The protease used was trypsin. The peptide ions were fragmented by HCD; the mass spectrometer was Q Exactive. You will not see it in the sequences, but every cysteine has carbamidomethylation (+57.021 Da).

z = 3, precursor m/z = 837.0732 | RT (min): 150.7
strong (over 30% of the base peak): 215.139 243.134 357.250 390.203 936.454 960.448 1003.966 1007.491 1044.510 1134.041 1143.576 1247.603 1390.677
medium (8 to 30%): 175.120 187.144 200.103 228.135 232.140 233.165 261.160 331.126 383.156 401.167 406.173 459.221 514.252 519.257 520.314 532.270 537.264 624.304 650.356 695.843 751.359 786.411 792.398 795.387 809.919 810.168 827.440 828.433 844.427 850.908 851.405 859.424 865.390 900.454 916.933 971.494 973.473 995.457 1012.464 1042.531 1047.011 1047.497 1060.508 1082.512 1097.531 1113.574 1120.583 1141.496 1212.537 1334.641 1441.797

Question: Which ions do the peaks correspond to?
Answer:
ion	m/z
y3	357.25
y4	520.31
y6	786.41
y7	900.45
y8	971.49
y9	1042.53
y10	1113.57
y13	1390.68
y13++	695.84
y15++	795.39
y16++	859.42
y17++	916.93
y18++	960.45
y19++	1003.97
y20++	1060.51
y21++	1134.04
b2	243.13
b3	390.20
b19++	995.46
y14-NH3++	751.36
y16-NH3++	850.91
a2	215.14
int(QA)	200.10
int(FL-CO)	233.17
int(FL)	261.16
int(SDQ)	331.13
int(QGGY)	406.17
y16-NH3++ 13C	851.41

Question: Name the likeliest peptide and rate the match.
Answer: LEFLSSDQAQGGYAAANHEYPLK (almost certain)